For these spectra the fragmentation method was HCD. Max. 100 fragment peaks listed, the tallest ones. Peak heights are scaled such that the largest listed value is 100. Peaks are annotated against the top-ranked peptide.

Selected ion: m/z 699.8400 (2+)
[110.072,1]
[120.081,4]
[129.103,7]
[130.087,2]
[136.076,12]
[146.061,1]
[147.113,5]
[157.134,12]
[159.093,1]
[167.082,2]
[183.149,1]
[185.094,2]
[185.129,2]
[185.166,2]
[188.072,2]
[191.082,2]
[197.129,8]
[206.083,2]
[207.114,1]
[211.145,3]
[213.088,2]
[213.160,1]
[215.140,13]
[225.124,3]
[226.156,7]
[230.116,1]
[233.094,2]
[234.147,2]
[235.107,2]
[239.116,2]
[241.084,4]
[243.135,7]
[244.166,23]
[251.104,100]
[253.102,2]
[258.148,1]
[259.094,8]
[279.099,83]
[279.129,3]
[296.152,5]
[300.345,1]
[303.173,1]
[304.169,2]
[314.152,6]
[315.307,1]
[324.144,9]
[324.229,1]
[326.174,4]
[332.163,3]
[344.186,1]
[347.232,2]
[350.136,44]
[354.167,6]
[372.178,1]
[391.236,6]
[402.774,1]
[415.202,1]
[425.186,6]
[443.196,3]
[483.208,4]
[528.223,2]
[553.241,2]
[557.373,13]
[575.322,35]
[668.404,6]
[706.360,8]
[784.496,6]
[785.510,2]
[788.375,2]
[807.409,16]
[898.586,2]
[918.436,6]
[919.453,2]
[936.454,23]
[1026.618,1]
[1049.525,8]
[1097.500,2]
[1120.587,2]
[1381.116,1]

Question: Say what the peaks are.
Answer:
120.081 → Imm-F
129.103 → y1-H2O
130.087 → y1-NH3
136.076 → Imm-Y
147.113 → y1
157.134 → int. AI-CO
167.082 → int. PS-H2O
185.094 → int. PS
185.129 → int. AI
207.114 → int. YA-CO
215.140 → int. IE-CO
225.124 → int. IE-H2O
226.156 → y2-H2O
235.107 → int. YA
243.135 → int. IE
244.166 → y2
251.104 → a2
279.099 → b2
314.152 → int. PSF-H2O
326.174 → int. IET-H2O
332.163 → int. PSF
344.186 → int. IET
350.136 → b3
391.236 → y3
575.322 → y5
706.360 → y6
807.409 → y7
918.436 → y8-H2O
936.454 → y8

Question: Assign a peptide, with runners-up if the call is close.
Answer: DYAIETMPSFPK
Posterior probability: 0.90
Alternative assignments: -

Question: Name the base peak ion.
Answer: At m/z 251.104 the ion is a2, which denotes the first 2 residues (DY), charge 1+, minus CO.